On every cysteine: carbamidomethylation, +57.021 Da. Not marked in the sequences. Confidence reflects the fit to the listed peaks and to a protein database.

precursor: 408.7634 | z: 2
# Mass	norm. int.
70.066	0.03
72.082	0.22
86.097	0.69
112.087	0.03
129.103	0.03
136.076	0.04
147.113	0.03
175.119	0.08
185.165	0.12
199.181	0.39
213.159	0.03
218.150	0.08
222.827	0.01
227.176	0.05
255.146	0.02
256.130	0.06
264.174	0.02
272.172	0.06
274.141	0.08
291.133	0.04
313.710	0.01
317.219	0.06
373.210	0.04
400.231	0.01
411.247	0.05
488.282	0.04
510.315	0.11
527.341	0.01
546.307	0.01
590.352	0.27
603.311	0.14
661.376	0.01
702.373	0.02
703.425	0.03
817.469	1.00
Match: LISSVVAK [very high]
Mods: none
Calculated monoisotopic mass: 815.5117 Da
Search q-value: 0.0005
Protein match: Protein transport protein SEC31 (SMACR_06728, A0A8S8ZL78)
Taxon: Sordaria macrospora
Measured neutral mass: 815.512 Da
Residues the ladder does not order: S3-V5
Interpreted peaks: y1 +K = 147.113, y2 +A = 218.150, y3 +V = 317.219, y6 +SSV = 590.352, b2 +LI = 227.176, y1-H2O = 129.103, a2 = 199.181, int. SSV-H2O = 256.130, int. SSV = 274.141, int. SSVV = 373.210, Imm-V = 72.082, Imm-L/I = 86.097

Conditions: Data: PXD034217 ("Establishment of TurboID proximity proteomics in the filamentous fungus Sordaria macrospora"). The biological source of the sample is Sordaria macrospora. Sample details: material: mycelium; medium: Sordaria Westergaard's medium with 50 nM biotin and 40 mg/L arginine; time: 4 days growth; treatment: biotin boost 10 µM, 30 min; extract: biotin affinity purification (Strep-Tactin). The digestion used trypsin. Run on Q Exactive HF. These are deconvoluted peaks, so an ion of higher charge, the precursor included, can appear at its 1+ m/z.